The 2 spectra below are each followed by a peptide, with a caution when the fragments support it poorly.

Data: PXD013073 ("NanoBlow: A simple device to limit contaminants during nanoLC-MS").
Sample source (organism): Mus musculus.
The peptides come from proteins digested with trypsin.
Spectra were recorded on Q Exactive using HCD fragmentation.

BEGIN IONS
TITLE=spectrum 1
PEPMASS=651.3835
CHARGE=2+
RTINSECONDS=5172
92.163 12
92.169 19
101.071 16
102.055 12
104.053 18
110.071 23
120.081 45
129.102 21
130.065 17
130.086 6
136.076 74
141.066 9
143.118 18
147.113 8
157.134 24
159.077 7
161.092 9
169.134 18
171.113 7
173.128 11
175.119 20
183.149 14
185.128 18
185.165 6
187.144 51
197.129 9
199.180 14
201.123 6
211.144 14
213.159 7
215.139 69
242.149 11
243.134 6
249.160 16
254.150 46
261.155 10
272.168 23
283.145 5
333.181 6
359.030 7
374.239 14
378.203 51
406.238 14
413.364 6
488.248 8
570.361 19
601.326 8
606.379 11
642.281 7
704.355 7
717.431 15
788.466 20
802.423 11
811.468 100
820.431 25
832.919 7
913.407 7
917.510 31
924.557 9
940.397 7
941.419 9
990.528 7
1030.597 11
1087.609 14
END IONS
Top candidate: TLYIPILSEPR
Est. probability: 95%
Elemental formula: C61H100N14O17
Taxon: Mus musculus
Measured neutral mass: 1300.752 Da
Peaks accounted for: 102.055 (immonium E), 136.076 (immonium Y), 173.128 (internal LS-CO), 175.119 (y1), 183.149 (internal IP-CO), 187.144 (a2), 197.129 (b2-H2O), 201.123 (internal LS), 211.144 (internal IP), 215.139 (b2), 272.168 (y2), 378.203 (b3), 406.238 (y7^2), 488.248 (y4), 601.326 (y5), 811.468 (y7), 924.557 (y8), 1087.609 (y9)
Probable second peptide in the scan: GTLIEAFPVLGGK/2 at m/z 651.38, with 147.113 (y1), 159.077 (b2), 261.155 (y3), 374.239 (y4), 570.361 (y6), 717.431 (y7), 788.466 (y8), 917.510 (y9), 1030.597 (y10)

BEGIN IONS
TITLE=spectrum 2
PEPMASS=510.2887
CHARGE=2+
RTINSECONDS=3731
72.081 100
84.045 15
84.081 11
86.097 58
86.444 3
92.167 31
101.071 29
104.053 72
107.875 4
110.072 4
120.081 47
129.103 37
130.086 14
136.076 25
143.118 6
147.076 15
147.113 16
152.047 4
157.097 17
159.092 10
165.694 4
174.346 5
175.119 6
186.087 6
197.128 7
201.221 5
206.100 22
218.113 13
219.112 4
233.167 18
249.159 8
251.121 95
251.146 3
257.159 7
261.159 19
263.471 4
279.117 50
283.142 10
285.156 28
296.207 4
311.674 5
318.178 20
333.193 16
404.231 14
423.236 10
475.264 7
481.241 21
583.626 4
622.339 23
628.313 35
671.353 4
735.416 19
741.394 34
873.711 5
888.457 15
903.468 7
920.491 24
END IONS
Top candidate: VGQIFAAWK
Est. probability: 65%
Other contenders: VGQLFAAWK, probability 35%
Measured neutral mass: 1018.563 Da
Peaks accounted for (best match): 72.081 (immonium V), 84.045 (immonium Q-NH3), 84.081 (immonium K-NH3), 86.097 (immonium L/I), 101.071 (immonium Q), 120.081 (immonium F), 129.103 (a2), 130.086 (y1-NH3), 147.113 (y1), 157.097 (b2), 159.092 (immonium W), 186.087 (internal GQ), 219.112 (internal FA), 233.167 (internal IF-CO), 257.159 (a3), 261.159 (internal IF), 285.156 (b3), 311.674 (y5^2), 333.193 (y2), 404.231 (y3), 475.264 (y4), 622.339 (y5), 735.416 (y6), 903.468 (y8-NH3), 920.491 (y8)
Probable second peptide in the scan: MFIFYGNK/2 at m/z 510.25, with 279.117 (b2), 318.178 (y3), 481.241 (y4), 628.313 (y5), 741.394 (y6), 888.457 (y7)